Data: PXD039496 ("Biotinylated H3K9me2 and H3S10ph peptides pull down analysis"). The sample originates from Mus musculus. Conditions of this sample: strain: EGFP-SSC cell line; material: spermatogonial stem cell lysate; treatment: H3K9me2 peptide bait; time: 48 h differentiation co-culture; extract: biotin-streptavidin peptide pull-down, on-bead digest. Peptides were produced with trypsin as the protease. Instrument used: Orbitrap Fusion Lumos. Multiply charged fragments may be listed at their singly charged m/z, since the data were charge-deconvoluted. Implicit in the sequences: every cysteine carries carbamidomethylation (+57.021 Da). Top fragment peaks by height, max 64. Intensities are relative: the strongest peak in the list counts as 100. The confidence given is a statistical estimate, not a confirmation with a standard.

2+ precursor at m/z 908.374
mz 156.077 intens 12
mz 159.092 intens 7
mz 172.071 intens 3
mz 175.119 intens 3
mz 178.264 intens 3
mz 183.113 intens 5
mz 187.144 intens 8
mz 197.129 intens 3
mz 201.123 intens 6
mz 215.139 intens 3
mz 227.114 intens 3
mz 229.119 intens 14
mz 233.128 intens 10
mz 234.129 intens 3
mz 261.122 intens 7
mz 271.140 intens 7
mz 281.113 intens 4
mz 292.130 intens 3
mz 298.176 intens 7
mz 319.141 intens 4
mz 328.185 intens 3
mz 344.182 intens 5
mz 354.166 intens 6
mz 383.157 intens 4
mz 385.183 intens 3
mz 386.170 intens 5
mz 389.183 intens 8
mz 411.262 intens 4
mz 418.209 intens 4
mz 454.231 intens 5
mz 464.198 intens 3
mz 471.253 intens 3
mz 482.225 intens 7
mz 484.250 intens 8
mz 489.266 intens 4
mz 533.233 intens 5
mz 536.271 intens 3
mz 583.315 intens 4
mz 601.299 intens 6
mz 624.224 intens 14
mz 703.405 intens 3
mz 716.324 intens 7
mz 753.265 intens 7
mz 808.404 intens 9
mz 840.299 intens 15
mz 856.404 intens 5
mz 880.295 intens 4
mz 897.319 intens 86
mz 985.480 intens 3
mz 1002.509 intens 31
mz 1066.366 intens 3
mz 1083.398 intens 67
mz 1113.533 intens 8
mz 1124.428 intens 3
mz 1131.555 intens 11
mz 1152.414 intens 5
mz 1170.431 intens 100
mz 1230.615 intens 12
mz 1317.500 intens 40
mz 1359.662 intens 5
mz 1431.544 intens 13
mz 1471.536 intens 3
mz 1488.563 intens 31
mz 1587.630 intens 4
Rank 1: LDVGNFSWGSECCT[Formyl]R - 90%
PTMs: formylation on T14
Intensity explained: 67%
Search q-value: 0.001
Precursor neutral mass: 1814.733 Da
Peak labels:
mz 156.077 intens 12 "none"
mz 159.092 intens 7 "imm. W"
mz 172.071 intens 3 "internal-GN"
mz 175.119 intens 3 "y1"
mz 178.264 intens 3 "none"
mz 183.113 intens 5 "none"
mz 187.144 intens 8 "none"
mz 197.129 intens 3 "none"
mz 201.123 intens 6 "a2"
mz 215.139 intens 3 "none"
mz 227.114 intens 3 "none"
mz 229.119 intens 14 "b2"
mz 233.128 intens 10 "none"
mz 234.129 intens 3 "none"
mz 261.122 intens 7 "none"
mz 271.140 intens 7 "internal-VGN"
mz 281.113 intens 4 "none"
mz 292.130 intens 3 "none"
mz 298.176 intens 7 "none"
mz 319.141 intens 4 "internal-GNF"
mz 328.185 intens 3 "b3"
mz 344.182 intens 5 "none"
mz 354.166 intens 6 "none"
mz 383.157 intens 4 "none"
mz 385.183 intens 3 "none"
mz 386.170 intens 5 "internal-DVGN"
mz 389.183 intens 8 "none"
mz 411.262 intens 4 "none"
mz 418.209 intens 4 "internal-VGNF"
mz 454.231 intens 5 "none"
mz 464.198 intens 3 "y3"
mz 471.253 intens 3 "none"
mz 482.225 intens 7 "b5-NH3"
mz 484.250 intens 8 "none"
mz 489.266 intens 4 "none"
mz 533.233 intens 5 "none"
mz 536.271 intens 3 "none"
mz 583.315 intens 4 "none"
mz 601.299 intens 6 "none"
mz 624.224 intens 14 "y4"
mz 703.405 intens 3 "none"
mz 716.324 intens 7 "b7-NH3"
mz 753.265 intens 7 "y5"
mz 808.404 intens 9 "none"
mz 840.299 intens 15 "y6"
mz 856.404 intens 5 "none"
mz 880.295 intens 4 "y7-NH3"
mz 897.319 intens 86 "y7"
mz 985.480 intens 3 "none"
mz 1002.509 intens 31 "none"
mz 1066.366 intens 3 "y8-NH3"
mz 1083.398 intens 67 "y8"
mz 1113.533 intens 8 "none"
mz 1124.428 intens 3 "none"
mz 1131.555 intens 11 "none"
mz 1152.414 intens 5 "y9-H2O"
mz 1170.431 intens 100 "y9"
mz 1230.615 intens 12 "none"
mz 1317.500 intens 40 "y10"
mz 1359.662 intens 5 "none"
mz 1431.544 intens 13 "y11"
mz 1471.536 intens 3 "y12-NH3"
mz 1488.563 intens 31 "y12"
mz 1587.630 intens 4 "y13"